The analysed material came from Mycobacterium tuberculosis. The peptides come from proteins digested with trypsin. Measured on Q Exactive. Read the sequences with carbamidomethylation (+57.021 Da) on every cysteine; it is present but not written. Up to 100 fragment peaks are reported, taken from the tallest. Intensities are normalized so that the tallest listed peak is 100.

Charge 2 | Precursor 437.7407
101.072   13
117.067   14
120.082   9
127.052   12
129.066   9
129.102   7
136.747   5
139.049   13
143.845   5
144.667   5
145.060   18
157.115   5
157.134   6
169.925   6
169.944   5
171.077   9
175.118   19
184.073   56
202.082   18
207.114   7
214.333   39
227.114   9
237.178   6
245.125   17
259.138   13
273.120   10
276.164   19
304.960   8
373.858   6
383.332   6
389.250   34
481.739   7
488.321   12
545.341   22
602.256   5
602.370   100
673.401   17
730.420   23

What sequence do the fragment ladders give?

At charge 2+, a precursor m/z of 437.7407 gives a neutral mass of 873.467 Da.

Take water plus a proton (19.018) as the start and read the y series from the C-terminus:
y1 175.118: +156.100 = R
y2 276.164: +101.046 = T
y3 389.250: +113.086 = L/I
y4 488.321: +99.071 = V
y5 545.341: +57.020 = G
y6 602.370: +57.029 = G
y7 673.401: +71.031 = A
y8 730.420: +57.019 = G
From the final y ion to the whole peptide (MH+): 144.05 = a mass that would fit G + S

b series, read from the N-terminus, beginning at a proton (1.007):
b2 145.060: +144.053 = a mass that would fit G + S
b3 202.082: +57.022 = G
b4 273.120: +71.038 = A

That gives <gap 144.053>GAGGVLTR; these steps do not settle the rest. I and L are not distinguished.

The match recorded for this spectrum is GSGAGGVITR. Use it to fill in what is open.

The gap of 144.053 is GS, calculated 144.053.
Calculated mass 873.467 Da; observed 873.467 Da.

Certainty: almost certain
Peak assignments: y1 +R 175.118, y2 +T 276.164, y3 +I 389.250, y4 +V 488.321, y5 +G 545.341, y6 +G 602.370, y7 +A 673.401, y8 +G 730.420, b2 +GS 145.060, b3 +G 202.082, b4 +A 273.120, y2-17 259.138, b2-18 127.052, b3-18 184.073, a2 117.067, a4 245.125, internal GA-28 101.072, internal GA 129.066